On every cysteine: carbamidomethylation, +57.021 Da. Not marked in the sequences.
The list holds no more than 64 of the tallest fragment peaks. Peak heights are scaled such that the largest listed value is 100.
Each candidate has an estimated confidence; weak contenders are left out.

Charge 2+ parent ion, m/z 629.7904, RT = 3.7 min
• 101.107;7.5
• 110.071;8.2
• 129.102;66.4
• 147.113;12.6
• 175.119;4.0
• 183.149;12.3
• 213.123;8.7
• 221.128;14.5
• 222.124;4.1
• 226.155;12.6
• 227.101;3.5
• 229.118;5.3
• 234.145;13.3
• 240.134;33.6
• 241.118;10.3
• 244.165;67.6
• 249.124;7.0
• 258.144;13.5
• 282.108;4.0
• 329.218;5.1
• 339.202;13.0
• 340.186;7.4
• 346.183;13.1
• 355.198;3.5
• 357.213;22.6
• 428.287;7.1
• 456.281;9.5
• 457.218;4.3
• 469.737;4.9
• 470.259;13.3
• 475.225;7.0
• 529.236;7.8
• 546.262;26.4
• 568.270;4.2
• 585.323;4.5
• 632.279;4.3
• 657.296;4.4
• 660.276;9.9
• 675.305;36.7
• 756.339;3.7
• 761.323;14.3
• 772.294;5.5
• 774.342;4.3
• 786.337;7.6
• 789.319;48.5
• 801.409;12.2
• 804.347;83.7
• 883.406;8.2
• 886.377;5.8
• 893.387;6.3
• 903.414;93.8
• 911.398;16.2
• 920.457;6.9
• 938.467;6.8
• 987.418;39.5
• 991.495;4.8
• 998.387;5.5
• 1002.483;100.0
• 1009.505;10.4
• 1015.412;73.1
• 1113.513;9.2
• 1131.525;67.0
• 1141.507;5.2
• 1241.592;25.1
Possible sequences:
  RDEQMEPEPK (high, 99%)
Formula: C51H83N15O20S | Monoisotopic mass: 1257.5660 Da | Error: +0.2 ppm | Bond coverage: 6 of 9 | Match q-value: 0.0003 | Residues the ladder does not order: R1-Q4
Explained peaks:
• 101.107;7.5 imm. K
• 110.071;8.2 unassigned
• 129.102;66.4 y1-18
• 147.113;12.6 y1
• 175.119;4.0 unassigned
• 183.149;12.3 unassigned
• 213.123;8.7 unassigned
• 221.128;14.5 unassigned
• 222.124;4.1 unassigned
• 226.155;12.6 y2-18
• 227.101;3.5 unassigned
• 229.118;5.3 unassigned
• 234.145;13.3 unassigned
• 240.134;33.6 unassigned
• 241.118;10.3 unassigned
• 244.165;67.6 y2
• 249.124;7.0 unassigned
• 258.144;13.5 unassigned
• 282.108;4.0 unassigned
• 329.218;5.1 unassigned
• 339.202;13.0 unassigned
• 340.186;7.4 unassigned
• 346.183;13.1 unassigned
• 355.198;3.5 y3-18
• 357.213;22.6 unassigned
• 428.287;7.1 unassigned
• 456.281;9.5 unassigned
• 457.218;4.3 unassigned
• 469.737;4.9 unassigned
• 470.259;13.3 y4
• 475.225;7.0 unassigned
• 529.236;7.8 b4
• 546.262;26.4 unassigned
• 568.270;4.2 unassigned
• 585.323;4.5 unassigned
• 632.279;4.3 a5
• 657.296;4.4 unassigned
• 660.276;9.9 b5
• 675.305;36.7 unassigned
• 756.339;3.7 unassigned
• 761.323;14.3 a6
• 772.294;5.5 b6-17
• 774.342;4.3 unassigned
• 786.337;7.6 unassigned
• 789.319;48.5 b6
• 801.409;12.2 unassigned
• 804.347;83.7 unassigned
• 883.406;8.2 unassigned
• 886.377;5.8 b7
• 893.387;6.3 unassigned
• 903.414;93.8 unassigned
• 911.398;16.2 unassigned
• 920.457;6.9 unassigned
• 938.467;6.8 unassigned
• 987.418;39.5 a8
• 991.495;4.8 unassigned
• 998.387;5.5 b8-17
• 1002.483;100.0 unassigned
• 1009.505;10.4 unassigned
• 1015.412;73.1 b8
• 1113.513;9.2 unassigned
• 1131.525;67.0 unassigned
• 1141.507;5.2 unassigned
• 1241.592;25.1 unassigned

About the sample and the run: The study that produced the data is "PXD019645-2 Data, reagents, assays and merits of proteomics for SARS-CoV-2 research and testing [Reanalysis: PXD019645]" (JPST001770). Enzymatic digestion was performed using trypsin. Which instrument? Orbitrap Fusion Lumos.